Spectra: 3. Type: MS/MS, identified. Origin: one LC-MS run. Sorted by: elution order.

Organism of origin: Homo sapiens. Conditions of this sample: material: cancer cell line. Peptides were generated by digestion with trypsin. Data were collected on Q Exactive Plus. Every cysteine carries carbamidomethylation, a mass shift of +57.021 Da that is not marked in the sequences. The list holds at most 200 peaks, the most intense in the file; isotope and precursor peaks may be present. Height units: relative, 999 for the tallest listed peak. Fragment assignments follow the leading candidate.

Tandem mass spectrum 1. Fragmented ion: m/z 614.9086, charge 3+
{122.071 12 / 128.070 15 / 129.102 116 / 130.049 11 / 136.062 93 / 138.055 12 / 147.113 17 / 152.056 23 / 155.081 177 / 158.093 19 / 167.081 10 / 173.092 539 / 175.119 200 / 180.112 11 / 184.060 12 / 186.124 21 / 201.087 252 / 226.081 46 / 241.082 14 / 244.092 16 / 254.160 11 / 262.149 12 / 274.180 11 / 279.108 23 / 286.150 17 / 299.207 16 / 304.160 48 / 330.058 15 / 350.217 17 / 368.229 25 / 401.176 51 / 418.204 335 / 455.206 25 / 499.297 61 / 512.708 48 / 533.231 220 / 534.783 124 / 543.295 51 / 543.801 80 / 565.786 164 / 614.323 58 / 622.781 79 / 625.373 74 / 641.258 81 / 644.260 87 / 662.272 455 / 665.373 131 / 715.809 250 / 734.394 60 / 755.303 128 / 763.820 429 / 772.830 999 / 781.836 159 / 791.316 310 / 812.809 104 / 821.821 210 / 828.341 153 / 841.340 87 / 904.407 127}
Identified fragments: y1 +R 175.12 | y2 +E 304.16 | y3 +N 418.20 | y4 +D 533.23 | y5 +E 662.27 | y6 +E 791.32 | y7 +L 904.41 | y13^2+ 821.82 | b2 +AE 201.09 | y1-NH3 158.09 | y2-H2O 286.15 | y3-NH3 401.18 | y5-H2O 644.26 | y10-H3PO4^2+ 622.78 | y12-H3PO4^2+ 715.81 | y13-H3PO4^2+ 772.83 | y13-H2O^2+ 812.81 | b8-H3PO4 841.34 | a2 173.09 | int(EN-H2O) 226.08 | int(EN) 244.09
Candidate: AENGERS(+79.97)DLEEDNER
Match confidence: confident
Protein match: Zinc finger CCCH domain-containing protein 15 (ZC3H15, Q8WU90)

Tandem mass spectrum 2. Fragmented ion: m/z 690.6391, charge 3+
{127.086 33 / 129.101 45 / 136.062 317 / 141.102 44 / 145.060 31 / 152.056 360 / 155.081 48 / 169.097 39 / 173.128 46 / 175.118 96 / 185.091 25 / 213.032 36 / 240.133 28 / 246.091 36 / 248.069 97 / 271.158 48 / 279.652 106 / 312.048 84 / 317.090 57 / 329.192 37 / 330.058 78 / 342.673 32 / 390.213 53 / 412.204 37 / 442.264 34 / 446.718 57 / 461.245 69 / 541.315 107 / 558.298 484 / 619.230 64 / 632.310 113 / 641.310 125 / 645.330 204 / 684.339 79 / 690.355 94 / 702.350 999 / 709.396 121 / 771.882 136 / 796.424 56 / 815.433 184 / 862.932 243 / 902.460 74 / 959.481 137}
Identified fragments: y1 +R 175.12 | y3 +SQ 390.21 | y4 +A 461.25 | y5 +P 558.30 | y5^2+ 279.65 | y6 +S 645.33 | y7 +G 702.35 | y8 +L 815.43 | y9 +S 902.46 | y10 +G 959.48 | y16^2+ 771.88 | b2 +SC 248.07 | y7-H2O 684.34 | y7-H2O^2+ 342.67 | y18-H3PO4^2+ 862.93 | b3-H3PO4 317.09 | b12-H2O^2+ 619.23 | int(PG-CO) 127.09 | int(PA-CO) 141.10 | int(GS) 145.06 | int(PG) 155.08 | int(PA) 169.10 | int(SP) 185.09
Candidate: SCS(+79.97)IDRSPGAGSLGSPASQR
Match confidence: probable
Lower-ranked matches: SCSIDRS(+79.97)PGAGSLGSPASQR - unlikely
Same sequence; the site is what is uncertain.
Protein match: LIM domain kinase 1 (LIMK1, P53667)

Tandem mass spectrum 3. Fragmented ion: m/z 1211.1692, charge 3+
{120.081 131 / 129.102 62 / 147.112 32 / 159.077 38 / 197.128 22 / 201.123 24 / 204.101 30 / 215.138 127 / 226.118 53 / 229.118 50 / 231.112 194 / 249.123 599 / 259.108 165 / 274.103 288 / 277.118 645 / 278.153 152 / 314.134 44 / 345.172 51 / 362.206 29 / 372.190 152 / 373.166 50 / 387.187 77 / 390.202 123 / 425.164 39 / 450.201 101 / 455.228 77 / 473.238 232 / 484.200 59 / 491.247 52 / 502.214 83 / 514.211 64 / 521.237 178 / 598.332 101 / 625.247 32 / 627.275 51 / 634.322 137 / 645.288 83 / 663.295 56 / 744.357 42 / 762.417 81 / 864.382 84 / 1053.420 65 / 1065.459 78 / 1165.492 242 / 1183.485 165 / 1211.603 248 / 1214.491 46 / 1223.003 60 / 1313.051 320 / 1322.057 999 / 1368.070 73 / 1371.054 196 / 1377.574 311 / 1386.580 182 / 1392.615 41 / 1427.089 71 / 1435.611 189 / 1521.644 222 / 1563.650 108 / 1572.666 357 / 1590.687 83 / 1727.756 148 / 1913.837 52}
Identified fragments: y1 +K 147.11 | y2 +M 278.15 | y4 +GD 450.20 | y5 +A 521.24 | y6 +L 634.32 | y7 +K 762.42 | y20^2+ 1214.49 | y23^2+ +PTD 1371.05 | b2 +EF 277.12 | b3 +I 390.20 | b4 +T 491.25 | b6 +GD 663.30 | y1-H2O 129.10 | y14-H3PO4 1590.69 | y15-H3PO4 1727.76 | y15-H3PO4^2+ 864.38 | y16-H3PO4 1913.84 | y18-H3PO4^2+ 1065.46 | y20-H3PO4^2+ 1165.49 | y21-H3PO4^2+ 1223.00 | y28-H3PO4^2+ 1572.67 | b2-H2O 259.11 | b3-H2O 372.19 | b4-H2O 473.24 | b6-H2O 645.29 | b7-H2O 744.36 | a2 249.12 | a3 362.21 | int(TG) 159.08 | int(IT-H2O) 197.13 | int(VE-CO) 201.12 | int(IT) 215.14 | int(VE) 229.12 | int(TGD) 274.10 | int(PTD) 314.13 | int(EEK) 387.19 | int(PTDAE) 514.21 | immonium F 120.08
Candidate: EFITGDVEPTDAESEWHS(+79.97)ENEEEEKLAGDMK
Match confidence: confident
Protein match: Nucleosome assembly protein 1-like 4 (NAP1L4, Q99733)